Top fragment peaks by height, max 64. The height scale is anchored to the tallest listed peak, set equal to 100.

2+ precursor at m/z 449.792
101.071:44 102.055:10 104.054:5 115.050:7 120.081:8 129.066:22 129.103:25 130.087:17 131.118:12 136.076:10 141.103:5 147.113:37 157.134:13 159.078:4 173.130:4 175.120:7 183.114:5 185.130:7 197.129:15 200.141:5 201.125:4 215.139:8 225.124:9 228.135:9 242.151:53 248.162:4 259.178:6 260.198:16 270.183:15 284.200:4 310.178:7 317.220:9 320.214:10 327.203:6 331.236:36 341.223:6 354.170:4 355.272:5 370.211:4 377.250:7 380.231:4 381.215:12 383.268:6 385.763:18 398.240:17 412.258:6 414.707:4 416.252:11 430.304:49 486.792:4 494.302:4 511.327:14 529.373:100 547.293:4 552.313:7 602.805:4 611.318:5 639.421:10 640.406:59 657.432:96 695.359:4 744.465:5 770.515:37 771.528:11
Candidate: GALQVVAIK
Posterior probability: 0.99
Mods: none; Matched intensity: 73%; Bonds covered: 7 of 8; Protein: Chaperonin GroEL (groEL, Q72AL6); Taxon: Nitratidesulfovibrio vulgaris; Residues the ladder does not order: G1-A2
Peak assignments: 101.071 is a2 | 129.066 is b2 | 129.103 is y1-H2O | 130.087 is y1-NH3 | 147.113 is y1 | 157.134 is internal AL-CO | 185.130 is internal AL | 200.141 is internal QV-CO | 228.135 is internal QV | 242.151 is b3 | 260.198 is y2 | 270.183 is internal VVA | 284.200 is internal VAI | 327.203 is internal QVV | 331.236 is y3 | 370.211 is b4 | 377.250 is y7-NH3(2+) | 383.268 is internal VVAI | 385.763 is y7(2+) | 398.240 is internal QVVA | 412.258 is internal ALQV | 430.304 is y4 | 529.373 is y5 | 640.406 is y6-NH3 | 657.432 is y6 | 770.515 is y7

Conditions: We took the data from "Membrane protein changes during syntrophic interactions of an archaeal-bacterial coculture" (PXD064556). Species listed for the study: Nitratidesulfovibrio vulgaris str. Hildenborough and Methanococcus maripaludis S2. Conditions of this sample: material: whole cells; medium: CCMA medium, anaerobic, 37 °C; time: stationary phase. The digestion used trypsin. Note that the data were acquired on Orbitrap Exploris 480 with HCD fragmentation.